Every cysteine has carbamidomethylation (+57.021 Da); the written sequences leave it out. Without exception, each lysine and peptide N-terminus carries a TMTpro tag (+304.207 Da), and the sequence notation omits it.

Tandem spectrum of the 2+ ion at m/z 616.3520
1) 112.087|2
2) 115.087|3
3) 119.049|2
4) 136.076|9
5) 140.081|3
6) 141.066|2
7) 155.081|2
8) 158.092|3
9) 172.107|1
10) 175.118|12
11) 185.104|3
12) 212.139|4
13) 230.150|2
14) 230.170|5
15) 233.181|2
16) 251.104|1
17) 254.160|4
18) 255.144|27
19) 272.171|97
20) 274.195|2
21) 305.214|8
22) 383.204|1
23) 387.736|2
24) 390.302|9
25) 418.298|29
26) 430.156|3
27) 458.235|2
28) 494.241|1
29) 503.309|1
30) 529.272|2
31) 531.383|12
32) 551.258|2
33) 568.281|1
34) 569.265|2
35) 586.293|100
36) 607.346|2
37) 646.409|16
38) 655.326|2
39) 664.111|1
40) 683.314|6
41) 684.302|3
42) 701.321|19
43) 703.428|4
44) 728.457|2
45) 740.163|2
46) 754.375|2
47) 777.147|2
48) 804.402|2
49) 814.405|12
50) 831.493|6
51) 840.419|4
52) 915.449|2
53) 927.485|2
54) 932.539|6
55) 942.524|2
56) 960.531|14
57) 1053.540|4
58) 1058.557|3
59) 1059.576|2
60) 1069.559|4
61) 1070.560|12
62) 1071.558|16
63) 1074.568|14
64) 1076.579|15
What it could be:
#1 ILN(+0.98)GAGEPR [99%]
Modifications: deamidation on N3 | Error: +0.1 ppm | Share of listed intensity explained: 74% | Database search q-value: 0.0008 | Species: Homo sapiens | Precursor neutral mass: 1230.689 Da | Order taken from the database: none
Peaks accounted for: [(112.087, "Imm-R-17"), (158.092, "y1-17"), (175.118, "y1"), (254.160, "y2-18"), (255.144, "y2-17"), (272.171, "y2"), (305.214, "intact tag"), (383.204, "y3-18"), (390.302, "a1"), (418.298, "b1"), (458.235, "y4"), (529.272, "y5"), (531.383, "b2"), (568.281, "y6-18"), (569.265, "y6-17"), (586.293, "y6"), (607.346, "p-18^2+"), (646.409, "b3"), (683.314, "y7-18"), (701.321, "y7"), (703.428, "b4"), (814.405, "y8"), (831.493, "b6"), (932.539, "a7"), (942.524, "b7-18"), (960.531, "b7")]

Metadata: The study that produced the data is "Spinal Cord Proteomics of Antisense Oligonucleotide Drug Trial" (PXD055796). The material is from Homo sapiens. Recorded for this sample: run type: fraction series; material: spinal cord tissue; extract: high-pH reversed-phase peptide fraction; fraction: 62. The digestion used trypsin. Acquisition details: instrument Orbitrap Astral, fragmentation HCD.